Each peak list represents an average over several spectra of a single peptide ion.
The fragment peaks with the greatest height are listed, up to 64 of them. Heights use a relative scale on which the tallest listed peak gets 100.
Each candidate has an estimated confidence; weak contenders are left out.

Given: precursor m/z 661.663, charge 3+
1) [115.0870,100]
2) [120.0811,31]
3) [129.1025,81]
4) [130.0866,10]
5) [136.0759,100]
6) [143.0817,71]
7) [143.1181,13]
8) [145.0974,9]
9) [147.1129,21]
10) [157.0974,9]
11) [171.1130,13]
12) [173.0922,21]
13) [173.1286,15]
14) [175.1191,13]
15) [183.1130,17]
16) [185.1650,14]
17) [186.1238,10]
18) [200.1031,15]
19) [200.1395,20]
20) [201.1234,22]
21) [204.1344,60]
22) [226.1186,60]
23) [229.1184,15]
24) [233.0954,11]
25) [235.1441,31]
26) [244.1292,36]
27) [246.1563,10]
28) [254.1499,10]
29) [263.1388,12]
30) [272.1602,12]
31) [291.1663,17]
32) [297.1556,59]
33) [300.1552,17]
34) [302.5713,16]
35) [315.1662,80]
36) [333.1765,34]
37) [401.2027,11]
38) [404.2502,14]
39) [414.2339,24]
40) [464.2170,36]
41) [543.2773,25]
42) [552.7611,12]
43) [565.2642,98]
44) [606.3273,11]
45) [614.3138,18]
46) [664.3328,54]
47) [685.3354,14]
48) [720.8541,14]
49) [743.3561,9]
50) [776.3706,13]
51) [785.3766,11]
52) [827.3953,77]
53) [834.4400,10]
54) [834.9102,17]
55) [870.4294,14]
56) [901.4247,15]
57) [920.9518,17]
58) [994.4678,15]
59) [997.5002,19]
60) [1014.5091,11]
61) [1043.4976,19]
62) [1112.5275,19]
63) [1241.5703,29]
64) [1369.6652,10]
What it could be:
#1 [Carbamyl]-VTAVEAKEDGIYVTMEGK [99%]
Mods: carbamylation on the N-terminus; Theoretical neutral mass: 1981.9667 Da; Cleavages seen: 17 of 17; Taxon: Escherichia coli
Peak assignments: y1 (147.1129); y2 (204.1344); y3 (333.1765); y4 (464.2170); y5 (565.2642); y6 (664.3328); y7 (827.3953); y9 (997.5002); y10 (1112.5275); y11 (1241.5703); y12 (1369.6652); y12++ (685.3354); y13++ (720.8541); y14++ (785.3766); y15++ (834.9102); y16++ (870.4294); y17++ (920.9518); b1 (143.0817); b2 (244.1292); b3 (315.1662); b4 (414.2339); b5 (543.2773); b6 (614.3138); b10 (1043.4976); y1-H2O (129.1025); y1-NH3 (130.0866); y2-H2O (186.1238); y14-H2O++ (776.3706); b2-H2O (226.1186); b3-H2O (297.1556); a1 (115.0870); int(AV-CO) (143.1181); int(TA-CO) (145.0974); int(AV) (171.1130); int(TA) (173.0922); int(VT-CO) (173.1286); int(VT-H2O) (183.1130); int(AK) (200.1395); int(VT) (201.1234); int(VE) (229.1184); int(TM) (233.0954); int(YV-CO) (235.1441); int(TAV-H2O) (254.1499); int(YV) (263.1388); int(TAV) (272.1602); int(AVE) (300.1552); int(TAVE) (401.2027); imm. Y (136.0759)

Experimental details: Taxonomy: Escherichia coli. Dissociation method: HCD.